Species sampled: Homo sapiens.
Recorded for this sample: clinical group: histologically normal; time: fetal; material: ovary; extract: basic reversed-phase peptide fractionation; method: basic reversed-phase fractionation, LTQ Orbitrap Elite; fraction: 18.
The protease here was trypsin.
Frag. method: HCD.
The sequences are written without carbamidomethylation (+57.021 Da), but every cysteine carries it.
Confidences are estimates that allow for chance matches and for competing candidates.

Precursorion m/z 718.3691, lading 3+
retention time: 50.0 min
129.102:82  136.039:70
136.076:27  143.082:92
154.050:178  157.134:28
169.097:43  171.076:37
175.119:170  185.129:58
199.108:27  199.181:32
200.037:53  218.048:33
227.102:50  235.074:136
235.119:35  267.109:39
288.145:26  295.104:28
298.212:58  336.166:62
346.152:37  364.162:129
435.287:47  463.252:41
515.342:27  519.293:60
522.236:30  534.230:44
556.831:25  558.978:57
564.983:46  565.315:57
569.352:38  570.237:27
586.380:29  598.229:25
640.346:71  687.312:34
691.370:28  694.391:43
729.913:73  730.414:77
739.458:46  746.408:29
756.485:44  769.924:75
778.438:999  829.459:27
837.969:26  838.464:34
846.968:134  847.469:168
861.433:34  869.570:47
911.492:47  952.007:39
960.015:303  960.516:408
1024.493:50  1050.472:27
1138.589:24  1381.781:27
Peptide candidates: {"SM[Oxidation]PEHPAFQNELGIAALRR": "99%"}
Modified residues: oxidation on M2 | Molecular formula: C93H149N29O28S | Matched intensity: 76% | Bond coverage: 12 of 18
Peak identities:
129.102:82[?]  136.039:70[?]
136.076:27[?]  143.082:92[int(AA)]
154.050:178[?]  157.134:28[int(IA-CO)]
169.097:43[int(PA)]  171.076:37[b2-CH4SO]
175.119:170[y1]  185.129:58[int(IA)]
199.108:27[int(PE-CO)]  199.181:32[?]
200.037:53[?]  218.048:33[?]
227.102:50[int(PE)]  235.074:136[b2]
235.119:35[int(HP)]  267.109:39[int(EH)]
288.145:26[?]  295.104:28[?]
298.212:58[?]  336.166:62[?]
346.152:37[int(PEH-H2O)]  364.162:129[int(PEH)]
435.287:47[y8++]  463.252:41[?]
515.342:27[y4]  519.293:60[?]
522.236:30[?]  534.230:44[b5-CH4SO]
556.831:25[y10++]  558.978:57[?]
564.983:46[?]  565.315:57[?]
569.352:38[y5-NH3]  570.237:27[a5]
586.380:29[y5]  598.229:25[b5]
640.346:71[y17+++]  687.312:34[int(PAFQNE)]
691.370:28[?]  694.391:43[y12++]
729.913:73[y13++]  730.414:77[y13++ iso1]
739.458:46[y7-NH3]  746.408:29[?]
756.485:44[y7]  769.924:75[y14-NH3++]
778.438:999[y14++]  829.459:27[?]
837.969:26[y15-H2O++]  838.464:34[y15-H2O++ iso1]
846.968:134[y15++]  847.469:168[y15++ iso1]
861.433:34[?]  869.570:47[y8]
911.492:47[y16++]  952.007:39[?]
960.015:303[y17++]  960.516:408[y17++ iso1]
1024.493:50[?]  1050.472:27[?]
1138.589:24[?]  1381.781:27[?]